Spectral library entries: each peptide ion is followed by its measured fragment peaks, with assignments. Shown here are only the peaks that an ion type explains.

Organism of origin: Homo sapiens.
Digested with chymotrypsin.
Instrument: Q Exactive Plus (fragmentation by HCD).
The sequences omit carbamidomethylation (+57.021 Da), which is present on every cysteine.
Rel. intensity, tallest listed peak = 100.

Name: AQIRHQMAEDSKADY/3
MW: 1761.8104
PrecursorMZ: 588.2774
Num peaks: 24
101.071 10 Q immonium
102.055 14 E immonium
110.071 30 H immonium
136.076 100 Y immonium
182.081 9 y1+
183.075 4 b2-NH3+
200.103 9 b2+
297.110 6 y2+
367.706 18 b6++
433.230 7 b7++
468.745 8 b8++
496.238 5 y4+
533.264 5 b9++
582.277 6 prec-H2O+++
582.606 10 prec-NH3+++
590.778 5 b10++
606.346 16 b5+
634.297 5 b11++
689.825 5 b12-NH3++
725.821 5 y12++
782.366 7 y13++
827.340 6 y7+
837.378 7 y14-H2O++
898.368 8 y8+
ID confidence: 0.99

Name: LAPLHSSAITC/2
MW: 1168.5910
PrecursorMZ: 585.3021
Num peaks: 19
110.071 29 H immonium
133.043 18 C(cam) immonium
157.133 23 a2+
179.048 100 y1+
185.128 10 b2+
262.086 8 y2-H2O+
280.096 88 y2+
282.183 4 b3+
348.202 7 int(PLH)
484.233 6 y9-H2O++
532.326 4 b5+
593.306 25 int(PLHSSA)
619.345 8 b6+
688.383 6 b7-H2O+
706.391 24 b7+
759.414 11 b8-H2O+
777.419 27 b8+
890.507 25 b9+
985.472 10 y9+
ID confidence: 0.99

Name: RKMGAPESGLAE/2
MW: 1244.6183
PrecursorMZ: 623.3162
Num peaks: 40
102.055 13 E immonium
112.087 7 R-NH3 immonium
130.050 11 y1-H2O+
143.118 8 int(GL-CO)
148.060 68 y1+
157.134 6 int(LA-CO)
171.113 6 int(GL)
185.129 12 int(LA)
199.108 20 int(PE-CO)
201.086 15 y2-H2O+
219.097 100 y2+
227.102 41 int(PE)
240.135 13 int(SGL-H2O)
258.145 11 int(SGL)
314.134 18 int(PES)
329.181 9 int(SGLA)
371.158 8 int(PESG)
385.700 10 b7++
416.244 7 b3+
429.218 12 b8++
448.724 13 b9-H2O++
457.729 99 b9++
484.242 18 int(PESGL)
505.265 27 b10-H2O++
514.271 100 b10++
527.281 9 b5-NH3+
540.783 25 b11-H2O++
544.304 53 b5+
549.790 42 b11++
555.276 9 int(PESGLA)
614.311 25 prec-H2O++
702.337 22 y7+
770.399 38 b7+
840.401 10 b8-NH3+
857.424 12 b8+
886.454 8 a9+
914.450 68 b9+
999.539 41 a10+
1027.533 59 b10+
1098.560 13 b11+
ID confidence: 0.98

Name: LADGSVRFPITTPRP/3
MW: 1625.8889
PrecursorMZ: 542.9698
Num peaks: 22
116.071 1 y1+
120.081 10 F immonium
157.133 35 a2+
185.128 17 b2+
255.145 1 y2-NH3+
352.197 3 y3-NH3+
369.223 3 y3+
571.318 7 y5+
592.348 3 y10++
635.864 4 y11++
655.373 2 y12-H2O++
655.861 1 y12-NH3++
664.376 37 y12++
712.889 3 y13-H2O++
713.376 11 y13-NH3++
721.890 100 y13++
748.406 4 y14-H2O++
748.898 4 y14-NH3++
757.408 64 y14++
781.455 5 y7+
928.519 4 y8+
1067.588 1 y9-NH3+
ID confidence: 0.99

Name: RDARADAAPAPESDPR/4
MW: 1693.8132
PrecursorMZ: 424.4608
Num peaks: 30
102.055 5 E immonium
112.087 2 R-NH3 immonium
141.102 2 int(AP-CO)
159.076 1 int(DA-CO)
169.097 1 int(AP)
175.119 9 y1+
187.071 2 int(DA)
199.108 8 int(PE-CO)
227.102 10 int(PE)
254.162 2 y2-H2O+
255.145 4 y2-NH3+
272.139 2 b2+
272.171 100 y2+
314.135 2 int(PES)
343.172 16 b3+
350.667 2 y6++
369.686 1 b7-H2O++
378.691 13 b7++
414.209 64 b8++
429.161 14 int(PESD)
462.736 22 b9++
474.229 4 y4+
482.248 2 b4-NH3+
489.737 1 b10-NH3++
498.254 69 b10++
603.272 5 y5+
611.300 3 b12++
700.328 8 y6+
810.382 3 b8-NH3+
827.411 1 b8+
ID confidence: 0.99

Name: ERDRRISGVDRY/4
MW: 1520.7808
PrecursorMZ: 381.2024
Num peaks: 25
102.055 6 a1+
112.087 8 R-NH3 immonium
136.076 33 Y immonium
182.081 15 y1+
238.465 11 b5+++
269.126 6 b2-NH3+
324.176 12 b8+++
338.181 39 y2+
348.681 9 b5-NH3++
348.942 29 y11++++
349.190 7 y11++++ isotope
357.195 7 b5++
374.544 42 y9+++
376.700 93 prec-H2O++++
376.949 66 prec-NH3++++
395.542 41 b10+++
401.175 26 b3+
405.224 10 b6-NH3++
453.208 100 y3+
477.249 84 b8-NH3++
552.274 13 y4+
552.797 7 y9-NH3++
584.295 13 b10-NH3++
609.297 13 y5+
696.323 11 y6+
ID confidence: 0.99